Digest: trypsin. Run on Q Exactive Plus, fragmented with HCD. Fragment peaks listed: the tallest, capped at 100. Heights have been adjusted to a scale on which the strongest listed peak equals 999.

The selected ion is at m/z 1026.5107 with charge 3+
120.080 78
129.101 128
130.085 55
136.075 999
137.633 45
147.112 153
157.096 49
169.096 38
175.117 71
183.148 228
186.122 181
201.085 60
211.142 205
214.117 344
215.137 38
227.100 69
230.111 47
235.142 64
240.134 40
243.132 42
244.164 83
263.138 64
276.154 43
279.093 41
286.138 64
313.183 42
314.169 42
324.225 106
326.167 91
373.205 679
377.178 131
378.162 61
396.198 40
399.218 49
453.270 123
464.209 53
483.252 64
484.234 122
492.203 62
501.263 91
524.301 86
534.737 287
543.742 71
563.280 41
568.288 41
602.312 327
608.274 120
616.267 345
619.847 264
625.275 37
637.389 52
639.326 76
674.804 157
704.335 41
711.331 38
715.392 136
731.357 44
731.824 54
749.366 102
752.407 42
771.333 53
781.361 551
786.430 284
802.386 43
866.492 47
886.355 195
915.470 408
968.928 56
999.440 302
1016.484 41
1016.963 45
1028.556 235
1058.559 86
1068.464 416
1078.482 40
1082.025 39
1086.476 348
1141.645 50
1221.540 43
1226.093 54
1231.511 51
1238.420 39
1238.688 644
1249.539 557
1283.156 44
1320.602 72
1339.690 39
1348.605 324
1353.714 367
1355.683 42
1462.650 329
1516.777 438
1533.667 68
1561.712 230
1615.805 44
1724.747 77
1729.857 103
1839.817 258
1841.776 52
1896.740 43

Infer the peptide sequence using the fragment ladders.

The precursor appears at m/z 1026.5107 with charge 3+; its neutral mass is 3076.510 Da.

y ladder as read from the C-terminus, with water plus a proton (19.018) as the base:
y1 147.112: +128.094 = K
y2 276.154: +129.042 = E
y3 373.205: +97.051 = P
y4 501.263: +128.058 = Q
y5 602.312: +101.049 = T
y6 715.392: +113.080 = L/I
y7 786.430: +71.038 = A
y8 915.470: +129.040 = E
y9 1028.556: +113.086 = L/I
y10 1141.645: +113.089 = L/I
y11 1238.688: +97.043 = P
y12 1353.714: +115.026 = D
y13 1516.777: +163.063 = Y
MH+ minus the last y ion: 1560.74 = a gap that this step does not resolve

b series read N-terminus first; origin at a proton (1.007):
b ion 396.198: +395.191 = a gap that this step does not resolve
b ion 608.274: +212.076 = possibly D + P
b ion 771.333: +163.059 = Y
b ion 886.355: +115.022 = D
b ion 999.440: +113.085 = L/I
b ion 1086.476: +87.036 = S
b ion 1249.539: +163.063 = Y
b ion 1348.605: +99.066 = V
b ion 1462.650: +114.045 = N
b ion 1561.712: +99.062 = V
b ion 1839.817: +278.105 = possibly D + Y, or F + M

Partial sequence: [395.191 Da][212.076 Da]YDLSYVNVYDPLLEALTQPEK. L is written for L/I.

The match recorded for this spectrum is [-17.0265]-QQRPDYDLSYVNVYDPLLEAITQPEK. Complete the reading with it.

Gap 395.191 -> [-17.0265]-QQR (395.192)
Gap 212.076 -> PD (212.080)
Its calculated mass is 3076.503 Da, and the precursor gives 3076.510.

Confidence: 0.99
Assignments:
| m/z | ion |
|---|---|
| 129.101 | y1-H2O |
| 130.085 | y1-NH3 |
| 136.075 | immonium Y |
| 147.112 | y1 |
| 183.148 | internal PL-CO |
| 186.122 | internal VN-CO |
| 201.085 | internal EA |
| 211.142 | internal PL |
| 214.117 | internal VN |
| 215.137 | internal IT |
| 227.100 | internal PE |
| 230.111 | internal TQ |
| 235.142 | internal YV-CO |
| 243.132 | internal LE |
| 263.138 | internal YV |
| 276.154 | y2 |
| 279.093 | internal DY |
| 313.183 | internal VNV |
| 314.169 | internal LEA |
| 324.225 | internal PLL |
| 326.167 | internal DPL |
| 373.205 | y3 |
| 377.178 | internal YVN |
| 378.162 | internal VYD |
| 396.198 | b3 |
| 453.270 | internal PLLE |
| 464.209 | internal SYVN |
| 483.252 | y4-H2O |
| 484.234 | y4-NH3 |
| 492.203 | internal NVYD |
| 501.263 | y4 |
| 524.301 | internal PLLEA |
| 534.737 | b9-H2O^2+ |
| 543.742 | b9^2+ |
| 602.312 | y5 |
| 608.274 | b5 |
| 616.267 | b10-H2O^2+ |
| 619.847 | y11^2+ |
| 625.275 | b10^2+ |
| 637.389 | internal PLLEAI |
| 674.804 | b11^2+ |
| 715.392 | y6 |
| 731.824 | b12^2+ |
| 771.333 | b6 |
| 781.361 | b13^2+ |
| 786.430 | y7 |
| 886.355 | b7 |
| 915.470 | y8 |
| 968.928 | b16^2+ |
| 999.440 | b8 |
| 1016.963 | b17-NH3^2+ |
| 1028.556 | y9 |
| 1068.464 | b9-H2O |
| 1082.025 | b18^2+ |
| 1086.476 | b9 |
| 1141.645 | y10 |
| 1221.540 | a10 |
| 1238.688 | y11 |
| 1249.539 | b10 |
| 1348.605 | b11 |
| 1353.714 | y12 |
| 1462.650 | b12 |
| 1516.777 | y13 |
| 1561.712 | b13 |
| 1839.817 | b15 |